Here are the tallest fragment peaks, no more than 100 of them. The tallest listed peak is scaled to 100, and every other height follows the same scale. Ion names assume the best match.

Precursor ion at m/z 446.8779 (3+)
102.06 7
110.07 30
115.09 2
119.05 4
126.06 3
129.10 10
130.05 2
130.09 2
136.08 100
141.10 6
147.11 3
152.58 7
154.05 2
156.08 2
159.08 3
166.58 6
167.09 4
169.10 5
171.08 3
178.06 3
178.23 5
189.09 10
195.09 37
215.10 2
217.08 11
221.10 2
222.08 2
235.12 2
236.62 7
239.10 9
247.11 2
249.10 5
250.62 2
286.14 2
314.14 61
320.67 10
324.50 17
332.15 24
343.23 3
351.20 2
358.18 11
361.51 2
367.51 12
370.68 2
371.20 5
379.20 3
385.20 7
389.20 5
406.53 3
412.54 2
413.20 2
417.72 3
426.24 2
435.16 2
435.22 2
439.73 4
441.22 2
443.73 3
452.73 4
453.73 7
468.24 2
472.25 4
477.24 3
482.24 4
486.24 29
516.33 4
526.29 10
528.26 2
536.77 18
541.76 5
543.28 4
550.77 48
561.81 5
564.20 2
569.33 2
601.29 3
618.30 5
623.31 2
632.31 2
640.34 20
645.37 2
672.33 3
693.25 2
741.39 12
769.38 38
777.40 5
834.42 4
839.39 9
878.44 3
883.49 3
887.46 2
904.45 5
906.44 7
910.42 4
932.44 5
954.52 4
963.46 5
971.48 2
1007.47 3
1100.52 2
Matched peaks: 239.10 -> y(2); 839.39 -> y(7); 910.42 -> y(8); 195.09 -> b(2); 332.15 -> b(3); 166.58 -> b(3)++; 215.10 -> b(4)++; 250.62 -> b(5)++; 379.20 -> b(7)++; 971.48 -> b(9); 486.24 -> b(9)++; 1100.52 -> b(10); 550.77 -> b(10)++; 314.14 -> b(3)-H2O; 370.68 -> b(7)-NH3++; 477.24 -> b(9)-H2O++; 541.76 -> b(10)-H2O++; 167.09 -> a(2); 141.10 -> internal-PA-CO; 169.10 -> internal-PA; 235.12 -> internal-HP; 426.24 -> internal-PATR; 472.25 -> internal-TRVD; 640.34 -> internal-PATRVD; 102.06 -> imm. E; 110.07 -> imm. H; 136.08 -> imm. Y
Top hit: HGHPATRVDEYG
How sure: firm, 99%
Modified residues: none | Chemical formula: C57H83N19O19 | Error: +0.5 ppm | Matched intensity: 54% | Bonds covered: 7 of 11 | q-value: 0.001 | Precursor neutral mass: 1337.612 Da

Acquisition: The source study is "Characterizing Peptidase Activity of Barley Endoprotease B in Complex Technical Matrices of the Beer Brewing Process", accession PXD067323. Species in the dataset: Hordeum vulgare subsp. vulgare and Komagataella phaffii. The study characterises the cleavage specificity of recombinant barley endoprotease B, secreted by Komagataella phaffii, in four brewing matrices (raw barley, malt, wort and beer). Matrix extracts were incubated in triplicate with the enzyme or with water as a reference. Released peptides were analysed by peptidomics to derive cleavage motifs and gluten peptide hydrolysis. No enzymatic digestion preceded the measurement of these peptides. Fragmentation: HCD; instrument: Orbitrap Fusion Lumos.